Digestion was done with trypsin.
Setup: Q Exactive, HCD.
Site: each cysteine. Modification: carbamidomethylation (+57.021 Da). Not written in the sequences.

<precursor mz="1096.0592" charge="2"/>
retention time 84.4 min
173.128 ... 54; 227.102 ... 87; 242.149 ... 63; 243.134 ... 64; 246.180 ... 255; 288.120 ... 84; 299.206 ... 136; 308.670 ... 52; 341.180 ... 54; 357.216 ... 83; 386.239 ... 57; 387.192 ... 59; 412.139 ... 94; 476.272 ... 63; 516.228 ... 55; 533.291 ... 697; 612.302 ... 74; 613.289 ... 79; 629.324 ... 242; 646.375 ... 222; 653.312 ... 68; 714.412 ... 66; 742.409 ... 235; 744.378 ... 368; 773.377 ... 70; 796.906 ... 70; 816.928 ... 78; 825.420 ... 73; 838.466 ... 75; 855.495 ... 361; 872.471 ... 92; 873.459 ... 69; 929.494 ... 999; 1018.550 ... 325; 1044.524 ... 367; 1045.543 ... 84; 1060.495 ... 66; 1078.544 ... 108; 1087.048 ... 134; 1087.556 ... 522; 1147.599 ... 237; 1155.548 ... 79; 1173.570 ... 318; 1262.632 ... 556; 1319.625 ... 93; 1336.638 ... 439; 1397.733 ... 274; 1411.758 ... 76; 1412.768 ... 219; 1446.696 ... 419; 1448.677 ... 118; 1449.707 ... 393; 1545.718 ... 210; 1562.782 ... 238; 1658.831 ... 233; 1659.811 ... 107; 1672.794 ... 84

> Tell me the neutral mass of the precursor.
Evaluating 2 × (m/z − 1.00728) gives 2190.104 Da.

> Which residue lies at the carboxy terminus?
Lysine [K].

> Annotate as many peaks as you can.
ion	m/z
y2 +VK	246.180
y4 +TE	476.272
y5 +G	533.291
y6 +I	646.375
y8 +PE	872.471
y9 +G	929.494
y10 +D	1044.524
y11 +E	1173.570
y12 +Y	1336.638
y13 +L	1449.707
y14 +L	1562.782
b3 +KGI	299.206
b4 +S	386.239
b6 +NE	629.324
b7 +L	742.409
b8 +L	855.495
b9 +Y	1018.550
b10 +E	1147.599
b11 +D	1262.632
b12 +G	1319.625
b14 +PE	1545.718
b14++	773.377
b15 +I	1658.831
y3-H2O	357.216
y11-H2O	1155.548
b6-NH3	612.302
b8-NH3	838.466
a7	714.412
precursor-H2O++	1087.048
precursor-NH3++	1087.556
PE internal	227.102
EL internal	243.134
GTE internal	288.120

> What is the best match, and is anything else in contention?
KGISNELLYEDGPEIGTEVK
Match probability: 99%

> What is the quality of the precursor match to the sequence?
By calculation the m/z is 1096.0601, which means an error of -0.8 ppm.

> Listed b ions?
b3, b4, b6, b7, b8, b9, b10, b11, b12, b14 and b15.

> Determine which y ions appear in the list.
y2, y4, y5, y6, y8, y9, y10, y11, y12, y13 and y14.

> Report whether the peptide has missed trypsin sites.
missed=1; after K1.